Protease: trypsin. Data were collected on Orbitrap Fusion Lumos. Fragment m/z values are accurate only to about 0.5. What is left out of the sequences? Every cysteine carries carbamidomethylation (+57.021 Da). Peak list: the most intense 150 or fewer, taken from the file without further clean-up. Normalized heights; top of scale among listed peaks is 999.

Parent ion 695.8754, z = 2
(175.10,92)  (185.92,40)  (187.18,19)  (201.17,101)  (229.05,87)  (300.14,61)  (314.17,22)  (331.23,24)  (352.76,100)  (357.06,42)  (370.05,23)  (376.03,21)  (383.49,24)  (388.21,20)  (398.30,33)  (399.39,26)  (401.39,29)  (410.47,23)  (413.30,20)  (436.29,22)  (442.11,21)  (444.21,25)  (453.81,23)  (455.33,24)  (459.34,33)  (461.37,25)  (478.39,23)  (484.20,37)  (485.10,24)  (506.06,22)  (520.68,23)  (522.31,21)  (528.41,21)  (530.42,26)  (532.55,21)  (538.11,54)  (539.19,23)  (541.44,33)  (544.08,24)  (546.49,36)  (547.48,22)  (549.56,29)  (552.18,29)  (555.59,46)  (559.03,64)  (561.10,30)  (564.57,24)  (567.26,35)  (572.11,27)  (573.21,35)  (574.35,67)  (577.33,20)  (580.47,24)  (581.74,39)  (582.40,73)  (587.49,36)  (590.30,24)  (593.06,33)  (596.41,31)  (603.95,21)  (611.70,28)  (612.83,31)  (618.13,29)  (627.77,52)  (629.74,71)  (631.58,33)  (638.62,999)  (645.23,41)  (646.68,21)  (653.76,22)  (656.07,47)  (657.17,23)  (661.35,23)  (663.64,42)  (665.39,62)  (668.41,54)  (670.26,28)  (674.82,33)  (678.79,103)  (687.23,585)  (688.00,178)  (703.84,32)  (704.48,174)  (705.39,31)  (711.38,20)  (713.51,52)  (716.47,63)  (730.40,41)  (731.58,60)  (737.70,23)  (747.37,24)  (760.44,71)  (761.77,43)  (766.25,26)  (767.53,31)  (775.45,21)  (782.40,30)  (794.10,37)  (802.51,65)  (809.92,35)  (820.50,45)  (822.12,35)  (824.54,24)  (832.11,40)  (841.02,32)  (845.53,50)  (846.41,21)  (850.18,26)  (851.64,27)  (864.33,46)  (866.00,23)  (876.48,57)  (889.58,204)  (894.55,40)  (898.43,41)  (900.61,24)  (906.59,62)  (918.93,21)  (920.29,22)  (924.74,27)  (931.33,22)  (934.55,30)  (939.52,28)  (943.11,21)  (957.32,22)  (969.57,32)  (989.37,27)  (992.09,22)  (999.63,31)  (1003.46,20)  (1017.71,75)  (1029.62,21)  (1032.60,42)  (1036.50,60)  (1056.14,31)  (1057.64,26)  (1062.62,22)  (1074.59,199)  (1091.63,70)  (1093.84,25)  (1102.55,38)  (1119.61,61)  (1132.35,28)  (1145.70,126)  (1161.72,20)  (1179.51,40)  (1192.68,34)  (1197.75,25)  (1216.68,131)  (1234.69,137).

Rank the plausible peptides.
DLAGQSDLLFRR (prob. 0.99)

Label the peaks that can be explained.
638.62: y11^2 | 889.58: y7-17 | 1074.59: y9-17 | 704.48: y5 | 1216.68: b11 | 1145.70: y10-17 | 201.17: a2 | 175.10: y1 | 229.05: b2 | 1091.63: y9 | 574.35: y4-17 | 802.51: y6-17 | 906.59: y7 | 300.14: b3 | 705.39: y5+i | 782.40: b8-18 | 670.26: b7-17 | 331.23: y2 | 478.39: y3 | 314.17: y2-17

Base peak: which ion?
Peak m/z 638.62 -> y11^2: the last 11 residues (LAGQSDLLFRR), charge 2+.

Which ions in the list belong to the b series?
b2, b3 and b11.

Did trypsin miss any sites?
Yes, 1: after R11.

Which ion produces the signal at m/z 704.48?
The peak at m/z 704.48 belongs to y5, i.e. the last 5 residues (LLFRR), charge 1+.